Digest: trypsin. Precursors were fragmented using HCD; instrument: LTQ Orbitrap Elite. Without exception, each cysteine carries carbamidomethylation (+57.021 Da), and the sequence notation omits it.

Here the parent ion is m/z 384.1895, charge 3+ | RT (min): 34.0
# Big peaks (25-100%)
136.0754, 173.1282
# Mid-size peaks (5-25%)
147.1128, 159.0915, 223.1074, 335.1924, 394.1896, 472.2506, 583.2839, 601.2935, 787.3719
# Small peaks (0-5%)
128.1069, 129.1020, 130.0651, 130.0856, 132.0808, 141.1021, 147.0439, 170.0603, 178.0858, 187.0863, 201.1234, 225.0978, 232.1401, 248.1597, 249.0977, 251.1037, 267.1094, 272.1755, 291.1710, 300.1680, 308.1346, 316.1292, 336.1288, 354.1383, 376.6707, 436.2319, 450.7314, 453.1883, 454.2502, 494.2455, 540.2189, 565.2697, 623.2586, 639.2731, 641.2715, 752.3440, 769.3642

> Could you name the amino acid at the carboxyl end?
K (lysine).

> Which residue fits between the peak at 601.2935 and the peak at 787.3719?
The gap is 186.0784, which matches tryptophan (W), residue mass 186.0793.

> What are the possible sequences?
YSLWEHSTK - near certain, 99%

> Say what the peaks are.
147.1128 is y1 | 248.1597 is y2 | 335.1924 is y3 | 472.2506 is y4 | 601.2935 is y5 | 787.3719 is y6 | 394.1896 is y6^2+ | 450.7314 is y7^2+ | 494.2455 is y8^2+ | 251.1037 is b2 | 129.1020 is y1-18 | 130.0856 is y1-17 | 583.2839 is y5-18 | 769.3642 is y6-18 | 223.1074 is a2 | 173.1282 is internal-SL-28 | 201.1234 is internal-SL | 225.0978 is internal-HS | 249.0977 is internal-EH-18 | 267.1094 is internal-EH | 272.1755 is internal-LW-28 | 300.1680 is internal-LW | 316.1292 is internal-WE | 336.1288 is internal-EHS-18 | 354.1383 is internal-EHS | 453.1883 is internal-WEH | 540.2189 is internal-WEHS | 136.0754 is imm Y